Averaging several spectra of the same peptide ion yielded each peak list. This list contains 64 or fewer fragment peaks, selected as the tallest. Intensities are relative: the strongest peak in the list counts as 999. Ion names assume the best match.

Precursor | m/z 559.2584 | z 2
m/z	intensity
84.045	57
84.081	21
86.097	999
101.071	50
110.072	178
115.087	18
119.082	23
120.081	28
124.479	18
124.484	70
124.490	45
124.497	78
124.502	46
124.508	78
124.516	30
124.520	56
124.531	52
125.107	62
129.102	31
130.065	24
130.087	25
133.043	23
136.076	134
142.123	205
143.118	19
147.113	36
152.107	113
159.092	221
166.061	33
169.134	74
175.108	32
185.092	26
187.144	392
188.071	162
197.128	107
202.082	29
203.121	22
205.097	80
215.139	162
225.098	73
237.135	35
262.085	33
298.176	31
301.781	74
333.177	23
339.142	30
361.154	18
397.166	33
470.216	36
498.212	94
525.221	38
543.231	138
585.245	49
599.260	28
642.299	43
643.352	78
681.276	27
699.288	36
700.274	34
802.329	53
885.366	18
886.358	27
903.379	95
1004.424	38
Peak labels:
- y1 +W, 205.097
- y4 +HSN, 543.231
- y5 +V, 642.299
- y6 +C(+57.02), 802.329
- y7 +T, 903.379
- y8 +T, 1004.424
- b2 +LT, 215.139
- y4-H2O, 525.221
- y7-H2O, 885.366
- y7-NH3, 886.358
- b2-H2O, 197.128
- b3-H2O, 298.176
- a2, 187.144
- internal SN, 202.082
- internal HS, 225.098
- internal VH, 237.135
- internal TC(+57.02), 262.085
- internal HSN, 339.142
- internal TC(+57.02)V, 361.154
- internal C(+57.02)VH, 397.166
- internal TC(+57.02)VH, 498.212
- Imm-L/I, 86.097
- Imm-H, 110.072
- Imm-C(cam), 133.043
- Imm-W, 159.092
Possible sequences:
1. LTTC(+57.02)VHSNW | 99%
Modified residues: carbamidomethylation on C4
Formula: C48H72N14O15S
Bonds covered: 6 of 8
Source protein: Alanine racemase, catabolic (dadX, P29012)
Position in protein: 96-104
Organism: Escherichia coli

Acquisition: This sample is of Escherichia coli origin. Fragmentation by HCD.